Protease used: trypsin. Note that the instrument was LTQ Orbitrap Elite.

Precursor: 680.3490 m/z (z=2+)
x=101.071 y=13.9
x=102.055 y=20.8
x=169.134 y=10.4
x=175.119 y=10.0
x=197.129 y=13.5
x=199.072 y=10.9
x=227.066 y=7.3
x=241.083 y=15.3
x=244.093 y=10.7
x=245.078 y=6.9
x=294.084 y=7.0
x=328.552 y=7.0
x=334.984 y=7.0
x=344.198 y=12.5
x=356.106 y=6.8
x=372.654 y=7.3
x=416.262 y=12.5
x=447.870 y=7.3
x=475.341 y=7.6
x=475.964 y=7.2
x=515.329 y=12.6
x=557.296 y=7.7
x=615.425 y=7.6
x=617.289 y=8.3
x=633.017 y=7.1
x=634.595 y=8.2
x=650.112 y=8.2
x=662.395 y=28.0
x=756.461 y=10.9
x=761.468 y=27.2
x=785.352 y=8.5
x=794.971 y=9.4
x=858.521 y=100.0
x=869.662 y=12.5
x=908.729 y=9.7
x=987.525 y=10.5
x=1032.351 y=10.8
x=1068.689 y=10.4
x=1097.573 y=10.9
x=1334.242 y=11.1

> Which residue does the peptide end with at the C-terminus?
Residue: arginine (R).

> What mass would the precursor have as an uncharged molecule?
Multiplying (m/z − 1.00728) by 2 gives a neutral mass of 1358.683 Da.

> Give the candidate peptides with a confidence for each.
(+42.01)-SEDQPVFVQLR
Estimated confidence: firm

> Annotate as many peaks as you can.
101.071 imm Q
102.055 a1
169.134 int(PV-CO)
175.119 y1
197.129 int(PV)
227.066 int(ED-H2O)
241.083 b2-H2O
244.093 int(DQ)
245.078 int(ED)
344.198 int(PVF)
356.106 b3-H2O
416.262 y3
515.329 y4
662.395 y5
761.468 y6
858.521 y7

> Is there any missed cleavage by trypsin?
Zero.

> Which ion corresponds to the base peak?
The signal at m/z 858.521 is annotated y7: the last 7 residues (PVFVQLR), charge 1+.

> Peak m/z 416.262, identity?
The peak at m/z 416.262 comes from y3, that is, the last 3 residues (QLR), charge 1+.

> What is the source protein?
PDZ domain-containing protein (MGAL_10B078394, A0A8B6H060), residues 2 to 12.